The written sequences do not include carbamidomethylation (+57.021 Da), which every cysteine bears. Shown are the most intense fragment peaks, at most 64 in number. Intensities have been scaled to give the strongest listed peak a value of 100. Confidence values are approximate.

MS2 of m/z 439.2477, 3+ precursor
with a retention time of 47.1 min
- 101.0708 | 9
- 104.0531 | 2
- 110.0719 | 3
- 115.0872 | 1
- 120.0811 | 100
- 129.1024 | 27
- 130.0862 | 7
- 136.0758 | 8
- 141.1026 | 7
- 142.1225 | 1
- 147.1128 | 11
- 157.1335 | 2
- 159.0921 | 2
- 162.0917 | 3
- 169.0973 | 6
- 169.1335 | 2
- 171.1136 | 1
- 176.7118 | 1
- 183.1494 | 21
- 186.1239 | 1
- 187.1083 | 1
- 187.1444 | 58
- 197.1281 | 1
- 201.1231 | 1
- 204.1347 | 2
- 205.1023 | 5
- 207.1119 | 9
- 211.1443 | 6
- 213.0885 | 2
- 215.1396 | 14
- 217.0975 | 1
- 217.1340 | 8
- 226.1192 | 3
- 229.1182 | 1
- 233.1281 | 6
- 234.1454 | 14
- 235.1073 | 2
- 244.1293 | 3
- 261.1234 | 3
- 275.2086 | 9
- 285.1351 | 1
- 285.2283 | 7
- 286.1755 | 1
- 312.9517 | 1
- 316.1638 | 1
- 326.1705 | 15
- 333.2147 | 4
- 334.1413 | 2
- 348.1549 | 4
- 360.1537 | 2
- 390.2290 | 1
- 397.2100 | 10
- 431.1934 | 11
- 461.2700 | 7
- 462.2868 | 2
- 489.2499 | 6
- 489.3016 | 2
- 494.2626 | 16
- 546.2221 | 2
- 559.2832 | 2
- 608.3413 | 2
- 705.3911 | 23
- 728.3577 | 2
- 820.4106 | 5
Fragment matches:
m/z 120.0811: imm. F
m/z 129.1024: y1-18
m/z 130.0862: y1-17
m/z 141.1026: int(AP-28)
m/z 147.1128: y1
m/z 169.0973: int(AP)
m/z 183.1494: int(PI-28)
m/z 187.1083: y3-17^2
m/z 187.1444: a2
m/z 197.1281: b2-18
m/z 201.1231: int(ID-28)
m/z 211.1443: int(PI)
m/z 213.0885: int(DP)
m/z 215.1396: b2
m/z 229.1182: int(ID)
m/z 244.1293: int(DK)
m/z 275.2086: y2
m/z 286.1755: b3
m/z 316.1638: int(PFA)
m/z 326.1705: int(PID)
m/z 334.1413: int(FAD)
m/z 360.1537: int(DPF)
m/z 390.2290: y3
m/z 397.2100: int(APID)
m/z 431.1934: int(DPFA)
m/z 461.2700: y4
m/z 559.2832: int(PFADK)
m/z 608.3413: y5
m/z 705.3911: y6
m/z 820.4106: y7
Top hit: TLAPIDPFADKK
Chance of being right: 99%
Intensity explained: 73% | Cleavages seen: 9 of 11 | Neutral mass: 1314.721 Da

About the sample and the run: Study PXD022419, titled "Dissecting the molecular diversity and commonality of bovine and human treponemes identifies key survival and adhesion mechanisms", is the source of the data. Sample conditions: material: cell pellet. Proteins were proteolysed with trypsin. Recorded on Q Exactive.